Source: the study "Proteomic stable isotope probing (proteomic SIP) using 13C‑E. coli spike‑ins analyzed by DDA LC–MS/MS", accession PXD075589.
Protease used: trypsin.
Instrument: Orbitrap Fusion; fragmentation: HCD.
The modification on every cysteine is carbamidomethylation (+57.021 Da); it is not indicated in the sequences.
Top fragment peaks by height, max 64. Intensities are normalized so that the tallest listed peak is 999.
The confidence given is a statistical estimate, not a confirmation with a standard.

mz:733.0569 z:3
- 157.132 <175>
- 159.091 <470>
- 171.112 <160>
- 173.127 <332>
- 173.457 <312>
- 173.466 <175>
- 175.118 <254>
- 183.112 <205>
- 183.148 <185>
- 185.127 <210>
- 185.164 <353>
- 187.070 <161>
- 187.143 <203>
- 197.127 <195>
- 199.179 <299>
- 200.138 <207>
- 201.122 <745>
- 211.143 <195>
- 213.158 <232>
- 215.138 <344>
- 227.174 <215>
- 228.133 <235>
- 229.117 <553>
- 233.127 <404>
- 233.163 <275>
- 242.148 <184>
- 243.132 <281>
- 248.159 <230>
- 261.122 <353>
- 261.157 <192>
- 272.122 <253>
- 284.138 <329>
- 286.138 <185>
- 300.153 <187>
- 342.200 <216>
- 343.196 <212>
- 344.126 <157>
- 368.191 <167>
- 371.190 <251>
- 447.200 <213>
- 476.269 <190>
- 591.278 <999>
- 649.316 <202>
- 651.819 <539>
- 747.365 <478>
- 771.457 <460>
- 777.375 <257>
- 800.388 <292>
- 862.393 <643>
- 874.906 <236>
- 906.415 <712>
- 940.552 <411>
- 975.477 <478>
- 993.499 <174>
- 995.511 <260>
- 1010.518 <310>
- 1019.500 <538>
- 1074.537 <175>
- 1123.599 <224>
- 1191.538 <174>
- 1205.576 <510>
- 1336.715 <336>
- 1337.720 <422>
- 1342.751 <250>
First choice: GGASLAASNAPLIVIDGVPMDTK (90%)
Monoisotopic mass: 2196.1460 Da
Error: +1.3 ppm
Backbone bonds with an ion: 8 of 22
Precursor neutral mass: 2196.149 Da
Fragment matches:
m/z 248.159: y_2
m/z 272.122: int. DGV
m/z 286.138: int. IDG
m/z 343.196: int. ASLA
m/z 344.126: int. PMD
m/z 368.191: b_5-H2O
m/z 591.278: y_5
m/z 747.365: y_7
m/z 800.388: b_10
m/z 862.393: y_8
m/z 975.477: y_9
m/z 993.499: b_12-NH3
m/z 1010.518: b_12
m/z 1074.537: y_10
m/z 1123.599: b_13